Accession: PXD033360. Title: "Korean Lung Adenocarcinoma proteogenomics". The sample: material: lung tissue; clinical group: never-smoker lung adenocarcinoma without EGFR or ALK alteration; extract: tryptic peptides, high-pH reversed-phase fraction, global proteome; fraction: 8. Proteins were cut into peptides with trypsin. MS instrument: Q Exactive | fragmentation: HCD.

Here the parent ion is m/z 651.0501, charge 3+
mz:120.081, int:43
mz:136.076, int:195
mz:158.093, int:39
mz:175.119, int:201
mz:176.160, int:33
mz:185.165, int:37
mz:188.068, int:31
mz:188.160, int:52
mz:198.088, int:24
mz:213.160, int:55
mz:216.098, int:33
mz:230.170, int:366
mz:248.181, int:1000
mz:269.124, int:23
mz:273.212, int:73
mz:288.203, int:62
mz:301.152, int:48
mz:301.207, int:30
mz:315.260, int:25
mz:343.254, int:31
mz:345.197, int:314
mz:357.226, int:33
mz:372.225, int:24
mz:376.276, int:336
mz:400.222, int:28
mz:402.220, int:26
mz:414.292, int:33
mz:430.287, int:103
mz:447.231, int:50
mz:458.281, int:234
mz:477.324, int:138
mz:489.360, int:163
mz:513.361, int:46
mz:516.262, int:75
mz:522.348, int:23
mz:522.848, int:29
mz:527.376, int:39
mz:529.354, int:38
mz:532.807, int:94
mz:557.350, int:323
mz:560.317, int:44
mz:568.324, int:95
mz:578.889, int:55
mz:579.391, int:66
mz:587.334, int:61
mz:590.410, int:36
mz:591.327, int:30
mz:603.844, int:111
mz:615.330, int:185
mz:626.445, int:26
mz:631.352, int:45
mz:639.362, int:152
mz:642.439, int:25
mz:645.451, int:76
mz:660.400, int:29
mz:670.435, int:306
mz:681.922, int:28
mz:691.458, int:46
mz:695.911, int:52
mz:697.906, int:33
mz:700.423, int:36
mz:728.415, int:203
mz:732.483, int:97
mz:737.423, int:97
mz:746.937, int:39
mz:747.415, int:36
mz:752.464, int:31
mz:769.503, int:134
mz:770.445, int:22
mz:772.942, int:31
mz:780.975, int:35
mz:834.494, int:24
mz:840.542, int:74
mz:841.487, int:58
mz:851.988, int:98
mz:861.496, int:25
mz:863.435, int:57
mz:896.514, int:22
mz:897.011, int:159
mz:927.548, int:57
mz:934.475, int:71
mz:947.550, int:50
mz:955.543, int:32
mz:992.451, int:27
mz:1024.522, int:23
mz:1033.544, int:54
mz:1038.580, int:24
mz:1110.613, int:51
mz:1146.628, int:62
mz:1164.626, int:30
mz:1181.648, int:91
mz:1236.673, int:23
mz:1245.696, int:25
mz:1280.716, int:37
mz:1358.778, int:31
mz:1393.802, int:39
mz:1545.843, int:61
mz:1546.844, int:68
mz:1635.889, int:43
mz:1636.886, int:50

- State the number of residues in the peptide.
  It has 14 residues.

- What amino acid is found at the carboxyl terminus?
  K (lysine).

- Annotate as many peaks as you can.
  136.076 -> imm Y, 230.170 -> whole tag, 376.276 -> y1, 402.220 -> b2, 489.360 -> y2, 516.262 -> b3, 587.334 -> a4, 615.330 -> b4, 645.451 -> y4, 700.423 -> a5, 728.415 -> b5, 732.483 -> y5, 927.548 -> a7, 955.543 -> b7, 1038.580 -> b8-H2O

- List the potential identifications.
  [TMT6plex]-GDNVLINTYSGVLK[TMT6plex], secure

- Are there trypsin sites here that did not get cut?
  No missed sites.